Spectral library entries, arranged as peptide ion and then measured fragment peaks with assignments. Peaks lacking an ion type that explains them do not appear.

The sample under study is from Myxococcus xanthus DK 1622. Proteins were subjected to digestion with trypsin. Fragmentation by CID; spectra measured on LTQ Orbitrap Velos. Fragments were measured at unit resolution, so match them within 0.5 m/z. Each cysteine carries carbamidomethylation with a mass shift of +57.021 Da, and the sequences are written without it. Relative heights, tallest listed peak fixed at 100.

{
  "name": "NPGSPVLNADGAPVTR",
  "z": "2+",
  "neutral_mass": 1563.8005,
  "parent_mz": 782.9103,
  "masses": [1209.69,726.02,472.28,1210.67,600.36,900.50,1013.58,605.36,1296.71,1014.64,356.11,648.45,1093.58,677.58,339.14,883.48,601.40,552.32,1076.51,649.40,473.22,535.22,338.18,965.37,884.45],
  "heights": [100,86,59,55,48,42,36,20,20,20,19,18,17,15,14,13,13,11,11,10,10,10,9,9,9],
  "label": ["y_12+","y_15++","y_4+","y_12+ M+1","y_6+","y_9+","y_10+","y_12++","y_13+","y_10+ M+1","b_4+","b_7-NH3+","b_12+","y_14++","b_4-NH3+","y_9-NH3+","y_6+ M+1","b_6+","b_12-NH3+","b_7-NH3+ M+1","y_4+ M+1","b_6-NH3+","b_4-H2O+","b_10+","y_9-NH3+ M+1"]
}
Reliability: 99%

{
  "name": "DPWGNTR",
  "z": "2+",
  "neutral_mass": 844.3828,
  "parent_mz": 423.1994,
  "masses": [414.10,633.32,447.21,317.11,213.09,399.14,365.75,185.02,634.28,159.11,448.36,400.17,390.20,175.16],
  "heights": [100,48,33,21,13,13,12,12,6,5,5,4,4,2],
  "label": ["precursor-H2O++","y_5+","y_4+","y_5++","b_2+","b_3+","y_6++","a_2+","y_5+ M+1","imm W","y_4+ M+1","b_3+ M+1","y_3+","y_1+"]
}
Reliability: 99%